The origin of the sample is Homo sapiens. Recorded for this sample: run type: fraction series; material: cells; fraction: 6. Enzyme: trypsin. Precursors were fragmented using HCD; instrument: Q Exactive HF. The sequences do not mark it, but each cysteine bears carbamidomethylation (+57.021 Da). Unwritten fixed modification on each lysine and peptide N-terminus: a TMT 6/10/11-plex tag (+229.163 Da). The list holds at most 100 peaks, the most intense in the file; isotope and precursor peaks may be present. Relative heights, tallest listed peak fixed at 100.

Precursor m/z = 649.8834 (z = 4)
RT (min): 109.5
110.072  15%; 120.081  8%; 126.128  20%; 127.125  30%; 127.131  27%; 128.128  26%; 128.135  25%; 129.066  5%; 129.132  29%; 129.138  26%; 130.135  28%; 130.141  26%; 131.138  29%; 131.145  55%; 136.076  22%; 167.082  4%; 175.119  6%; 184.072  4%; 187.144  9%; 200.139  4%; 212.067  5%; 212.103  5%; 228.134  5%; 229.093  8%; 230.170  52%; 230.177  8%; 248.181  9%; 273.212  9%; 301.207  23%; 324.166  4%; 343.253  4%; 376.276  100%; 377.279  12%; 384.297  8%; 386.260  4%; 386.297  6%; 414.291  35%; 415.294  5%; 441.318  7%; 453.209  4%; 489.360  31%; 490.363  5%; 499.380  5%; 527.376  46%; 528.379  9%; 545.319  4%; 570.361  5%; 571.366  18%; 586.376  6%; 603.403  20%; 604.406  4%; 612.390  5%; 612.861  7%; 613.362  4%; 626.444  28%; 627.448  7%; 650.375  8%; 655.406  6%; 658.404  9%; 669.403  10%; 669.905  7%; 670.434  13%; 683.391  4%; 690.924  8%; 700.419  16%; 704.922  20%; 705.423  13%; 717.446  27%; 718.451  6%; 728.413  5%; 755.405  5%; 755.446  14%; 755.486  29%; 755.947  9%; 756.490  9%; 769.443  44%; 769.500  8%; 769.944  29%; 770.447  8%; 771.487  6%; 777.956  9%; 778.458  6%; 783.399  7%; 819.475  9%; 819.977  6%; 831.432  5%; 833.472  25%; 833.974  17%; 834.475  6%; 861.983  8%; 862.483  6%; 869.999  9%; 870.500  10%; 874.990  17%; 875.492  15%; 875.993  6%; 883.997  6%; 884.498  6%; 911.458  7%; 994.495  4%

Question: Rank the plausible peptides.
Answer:
1. ALIVEPSRELAEQTLNNIK [high]

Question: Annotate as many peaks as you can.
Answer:
| m/z | ion |
|---|---|
| 376.276 | y1 |
| 131.145 | reporter ion |
| 230.170 | cleaved tag |
| 527.376 | b3 |
| 769.443 | b12^2 |
| 414.291 | b2 |
| 489.360 | y2 |
| 127.125 | reporter ion |
| 755.486 | b5 |
| 769.944 | b12^2 M+1 |
| 129.132 | reporter ion |
| 131.138 | reporter ion |
| 626.444 | b4 |
| 130.135 | reporter ion |
| 717.446 | y4 |
| 127.131 | reporter ion |
| 129.138 | reporter ion |
| 130.141 | reporter ion |
| 128.128 | reporter ion |
| 128.135 | reporter ion |
| 833.472 | b13^2 |
| 301.207 | b1 |
| 603.403 | y3 |
| 704.922 | b11^2 |
| 126.128 | reporter ion |
| 833.974 | b13^2 M+1 |
| 874.990 | b14-H2O^2 |
| 700.419 | y4-NH3 |
| 875.492 | b14-H2O^2 M+1 |
| 705.423 | b11^2 M+1 |
| 377.279 | y1 M+1 |
| 669.403 | b10^2 |
| 528.379 | b3 M+1 |
| 756.490 | b5 M+1 |
| 273.212 | a1 |
| 770.447 | b12^2 M+2 |
| 229.093 | internal NN |
| 612.861 | b9^2 |
| 627.448 | b4 M+1 |
| 669.905 | b10^2 M+1 |
| 586.376 | y3-NH3 |
| 834.475 | b13^2 M+2 |
| 718.451 | y4 M+1 |
| 875.993 | b14-H2O^2 M+2 |
| 386.297 | a2 |
| 883.997 | b14^2 |
| 884.498 | b14^2 M+1 |
| 490.363 | y2 M+1 |
| 415.294 | b2 M+1 |
| 728.413 | y17^3 |
| 499.380 | a3 |
| 228.134 | internal LN |
| 604.406 | y3 M+1 |
| 613.362 | b9^2 M+1 |
| 200.139 | internal LN-CO |